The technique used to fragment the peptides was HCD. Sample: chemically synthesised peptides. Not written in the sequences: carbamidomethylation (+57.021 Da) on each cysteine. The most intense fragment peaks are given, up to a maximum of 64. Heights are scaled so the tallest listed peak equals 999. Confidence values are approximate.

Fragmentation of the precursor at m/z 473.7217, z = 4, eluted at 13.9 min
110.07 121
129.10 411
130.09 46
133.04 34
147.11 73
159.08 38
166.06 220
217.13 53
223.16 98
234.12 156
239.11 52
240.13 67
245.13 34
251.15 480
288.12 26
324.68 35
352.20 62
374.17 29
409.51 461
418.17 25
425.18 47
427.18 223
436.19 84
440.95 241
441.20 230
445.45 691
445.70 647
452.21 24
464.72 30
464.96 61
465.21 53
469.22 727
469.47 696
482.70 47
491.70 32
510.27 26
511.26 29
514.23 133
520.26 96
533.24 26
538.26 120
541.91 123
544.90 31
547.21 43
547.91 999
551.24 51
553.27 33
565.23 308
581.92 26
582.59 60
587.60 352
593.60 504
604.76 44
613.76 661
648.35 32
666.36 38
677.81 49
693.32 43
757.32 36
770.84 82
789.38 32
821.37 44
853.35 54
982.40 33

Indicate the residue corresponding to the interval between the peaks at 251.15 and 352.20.
The distance between the peaks is 101.05, which fits the residue mass of threonine (T), 101.05.

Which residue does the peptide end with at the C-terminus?
That is lysine (K).

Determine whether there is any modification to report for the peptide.
No modification to report.

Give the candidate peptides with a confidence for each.
#1 IHTGEKPFECKECEK, 99%

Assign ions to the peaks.
y1 147.11, y3 436.19, y4 565.23, y5 693.32, y6 853.35, y6++ 427.18, y7 982.40, y7++ 491.70, y9++ 613.76, y9+++ 409.51, y10++ 677.81, y10+++ 452.21, y12++ 770.84, y12+++ 514.23, y13++ 821.37, y13+++ 547.91, y14+++ 593.60, y14++++ 445.45, b2 251.15, b3 352.20, b5 538.26, b6 666.36, b14+++ 582.59, y1-H2O 129.10, y1-NH3 130.09, y3-H2O 418.17, y4-H2O 547.21, y7-H2O++ 482.70, b6-H2O 648.35, b6-H2O++ 324.68, b9-H2O++ 511.26, a2 223.16, a5 510.27, p-H2O++++ 469.22, p-NH3++++ 469.47, int. TG 159.08, int. PF-CO 217.13, int. HT 239.11, int. PF 245.13, int. TGE 288.12, int. PFE 374.17, int. HTGE 425.18, immonium H 110.07, immonium C(cam) 133.04, y14++++ isotope 445.70